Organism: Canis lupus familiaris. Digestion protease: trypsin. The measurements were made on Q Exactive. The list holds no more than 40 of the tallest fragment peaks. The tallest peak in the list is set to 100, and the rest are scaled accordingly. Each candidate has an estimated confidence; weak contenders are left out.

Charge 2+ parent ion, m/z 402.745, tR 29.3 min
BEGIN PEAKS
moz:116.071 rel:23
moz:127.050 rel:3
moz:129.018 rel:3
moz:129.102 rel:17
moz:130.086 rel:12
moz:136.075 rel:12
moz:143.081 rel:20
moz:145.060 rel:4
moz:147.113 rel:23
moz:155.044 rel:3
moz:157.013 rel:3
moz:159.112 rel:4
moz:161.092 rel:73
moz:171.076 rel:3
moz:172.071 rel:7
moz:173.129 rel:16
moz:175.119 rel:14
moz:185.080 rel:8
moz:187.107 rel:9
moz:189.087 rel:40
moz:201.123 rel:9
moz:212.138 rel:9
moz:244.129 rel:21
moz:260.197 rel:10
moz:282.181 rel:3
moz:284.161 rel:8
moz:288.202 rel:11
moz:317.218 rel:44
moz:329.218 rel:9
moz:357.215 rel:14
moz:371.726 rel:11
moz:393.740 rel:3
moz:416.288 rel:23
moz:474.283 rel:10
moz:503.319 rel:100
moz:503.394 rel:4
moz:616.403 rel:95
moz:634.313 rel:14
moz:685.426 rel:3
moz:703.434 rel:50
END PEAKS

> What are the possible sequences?
TSISVGLK
Confidence: 0.99

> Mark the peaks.
- y(1)-H2O, 129.102
- y(1)-NH3, 130.086
- y(1), 147.113
- internal SV-CO, 159.112
- a(2), 161.092
- b(2)-H2O, 171.076
- internal SI-CO, 173.129
- internal SV, 187.107
- b(2), 189.087
- internal SI, 201.123
- internal SVG, 244.129
- y(2), 260.197
- b(3)-H2O, 284.161
- y(3), 317.218
- internal ISVG, 357.215
- parent-H2O++, 393.740
- y(4), 416.288
- y(5), 503.319
- y(6), 616.403
- y(7)-H2O, 685.426
- y(7), 703.434

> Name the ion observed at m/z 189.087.
The ion observed at m/z 189.087 is b(2). It represents the first 2 residues (TS), charge 1+.

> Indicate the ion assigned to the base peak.
The peak at m/z 503.319 is assigned to y(5), which represents the last 5 residues (SVGLK), charge 1+.

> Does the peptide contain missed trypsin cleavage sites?
Zero.